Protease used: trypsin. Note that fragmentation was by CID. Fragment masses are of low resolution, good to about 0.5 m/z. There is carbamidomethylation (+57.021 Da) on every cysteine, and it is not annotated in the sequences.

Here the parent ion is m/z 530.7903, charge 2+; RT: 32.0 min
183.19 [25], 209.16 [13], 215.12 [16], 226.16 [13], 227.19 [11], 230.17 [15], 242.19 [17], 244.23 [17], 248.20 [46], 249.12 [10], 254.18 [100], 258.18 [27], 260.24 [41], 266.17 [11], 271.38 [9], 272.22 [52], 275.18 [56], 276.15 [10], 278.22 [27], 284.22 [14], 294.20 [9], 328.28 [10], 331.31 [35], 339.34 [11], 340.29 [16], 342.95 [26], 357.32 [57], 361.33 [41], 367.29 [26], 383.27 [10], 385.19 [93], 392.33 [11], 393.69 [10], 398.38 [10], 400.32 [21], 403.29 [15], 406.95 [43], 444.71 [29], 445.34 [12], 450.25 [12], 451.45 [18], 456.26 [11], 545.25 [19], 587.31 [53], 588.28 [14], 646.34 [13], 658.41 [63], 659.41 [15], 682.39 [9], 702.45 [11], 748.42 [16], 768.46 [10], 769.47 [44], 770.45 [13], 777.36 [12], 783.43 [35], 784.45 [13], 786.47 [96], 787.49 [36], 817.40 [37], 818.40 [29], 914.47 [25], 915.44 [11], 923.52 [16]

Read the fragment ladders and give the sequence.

The neutral mass of the precursor (m/z 530.7903, 2+) is 1059.566 Da.

y ladder (C-terminus first), start = water + proton (19.018):
y2 278.22: +259.20 = maybe C(+57.02) + V, or K/Q + M; order not shown
y 545.25: +267.03 = a stretch of undetermined residues
y 658.41: +113.16 = L/I
y 786.47: +128.06 = K/Q
y 923.52: +137.05 = H
Final y -> MH+: 137.05 = H

We read the b series from the N-terminus, starting from a proton (1.007):
b2 275.18: +274.17 = maybe C(+57.02) + N, or H + H; order not shown
b3 403.29: +128.11 = K/Q
b5 587.31: +184.02 = maybe A + L/I, or P + S; order not shown
b7 783.43: +196.12 = maybe P + V; order not shown
b8 914.47: +131.04 = M
Step from the last b ion to MH+ less water: 128.09 = K/Q

Given the precursor mass, the b ion at 587.31 and the y ion at 545.25 break bonds that are 70.98 apart: A

That gives HH(K/Q)LA[196.12 Da]M(K/Q); these steps do not settle the rest. Leu and Ile weigh the same, so both are written L.

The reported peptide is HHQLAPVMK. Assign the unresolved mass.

Gap 196.12 -> PV (196.121)
The peptide's calculated mass is 1059.565 Da.

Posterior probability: 99%
Ions assigned: 260.24 y2-H2O | 275.18 b2 | 278.22 y2 | 385.19 b3-H2O | 403.29 b3 | 545.25 y5 | 587.31 b5 | 588.28 b5 M+1 | 658.41 y6 | 659.41 y6 M+1 | 783.43 b7 | 784.45 b7 M+1 | 786.47 y7 | 787.49 y7 M+1 | 914.47 b8 | 915.44 b8 M+1 | 923.52 y8